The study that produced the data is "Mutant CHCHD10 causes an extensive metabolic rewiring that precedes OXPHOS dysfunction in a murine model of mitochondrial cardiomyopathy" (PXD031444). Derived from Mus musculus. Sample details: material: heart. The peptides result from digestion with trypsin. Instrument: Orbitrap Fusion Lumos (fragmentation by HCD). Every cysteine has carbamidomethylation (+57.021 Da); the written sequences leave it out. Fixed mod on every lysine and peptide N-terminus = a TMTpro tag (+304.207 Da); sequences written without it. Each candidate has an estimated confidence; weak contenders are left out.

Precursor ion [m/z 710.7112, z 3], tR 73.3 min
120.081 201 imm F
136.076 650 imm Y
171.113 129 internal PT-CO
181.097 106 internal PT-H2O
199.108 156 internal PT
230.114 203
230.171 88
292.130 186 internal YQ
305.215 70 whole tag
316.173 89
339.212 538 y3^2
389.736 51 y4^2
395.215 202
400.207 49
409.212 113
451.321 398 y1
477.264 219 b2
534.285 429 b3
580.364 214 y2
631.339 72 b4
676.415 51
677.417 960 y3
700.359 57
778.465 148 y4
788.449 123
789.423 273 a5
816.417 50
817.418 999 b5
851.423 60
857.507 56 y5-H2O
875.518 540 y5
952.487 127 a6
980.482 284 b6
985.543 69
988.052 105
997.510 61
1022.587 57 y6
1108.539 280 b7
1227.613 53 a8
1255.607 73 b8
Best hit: GDGPWYQFPTPEK
P(correct): 0.99
Elemental formula: C88[13C]14H146N18[15N]4O27 | Monoisotopic mass: 2129.1079 Da | Precursor mass error: +1.8 ppm | Neutral mass: 2129.112 Da | Order taken from the database: G1-D2